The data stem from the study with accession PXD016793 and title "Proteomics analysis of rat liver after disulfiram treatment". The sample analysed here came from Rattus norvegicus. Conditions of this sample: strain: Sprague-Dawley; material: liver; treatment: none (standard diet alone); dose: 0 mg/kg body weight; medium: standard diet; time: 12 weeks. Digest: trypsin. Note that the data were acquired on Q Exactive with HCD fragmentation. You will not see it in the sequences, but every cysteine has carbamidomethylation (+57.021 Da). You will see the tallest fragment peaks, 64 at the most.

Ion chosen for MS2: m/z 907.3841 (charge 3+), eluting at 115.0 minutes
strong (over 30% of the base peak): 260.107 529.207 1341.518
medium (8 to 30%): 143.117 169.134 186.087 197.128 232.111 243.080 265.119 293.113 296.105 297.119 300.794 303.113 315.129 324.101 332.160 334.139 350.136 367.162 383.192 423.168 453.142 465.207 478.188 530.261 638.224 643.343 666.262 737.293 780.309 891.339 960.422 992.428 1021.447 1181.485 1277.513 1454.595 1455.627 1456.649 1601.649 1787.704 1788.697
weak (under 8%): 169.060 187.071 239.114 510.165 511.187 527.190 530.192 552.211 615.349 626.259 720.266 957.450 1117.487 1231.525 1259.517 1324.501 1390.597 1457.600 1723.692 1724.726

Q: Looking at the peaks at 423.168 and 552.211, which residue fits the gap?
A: With a residue mass of 129.043, glutamate (E) matches the gap of 129.043.

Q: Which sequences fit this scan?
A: VCYEGQPVGEFICCLQNHPEHM(+15.99), very strong

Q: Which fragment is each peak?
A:
- 303.113: y2
- 529.207: y4
- 666.262: y5
- 780.309: y6
- 1021.447: y8
- 1181.485: y9
- 1341.518: y10
- 1454.595: y11
- 1601.649: y12
- 1787.704: y14
- 992.428: y16^2+
- 260.107: b2
- 423.168: b3
- 552.211: b4
- 737.293: b6
- 239.114: y2-CH4SO
- 465.207: y4-CH4SO
- 511.187: y4-H2O
- 891.339: y7-NH3
- 957.450: y8-CH4SO
- 1117.487: y9-CH4SO
- 1277.513: y10-CH4SO
- 1324.501: y10-NH3
- 1390.597: y11-CH4SO
- 720.266: b6-NH3
- 232.111: a2
- 169.060: internal EG-H2O
- 169.134: internal PV-CO
- 186.087: internal GQ
- 187.071: internal EG
- 197.128: internal PV
- 265.119: internal YE-CO
- 293.113: internal YE
- 296.105: internal CY-CO
- 297.119: internal EGQ-H2O
- 315.129: internal EGQ
- 324.101: internal CY
- 334.139: internal GEF
- 350.136: internal YEG
- 383.192: internal PVGE
- 453.142: internal CYE
- 510.165: internal CYEG
- 530.261: internal PVGEF
- 643.343: internal PVGEFI
- 1788.697: y14 13C

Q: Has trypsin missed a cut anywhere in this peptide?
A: No site was missed.

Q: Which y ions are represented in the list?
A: y2, y4, y5, y6, y8, y9, y10, y11, y12, y14 and y16.

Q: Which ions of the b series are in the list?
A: b2, b3, b4 and b6.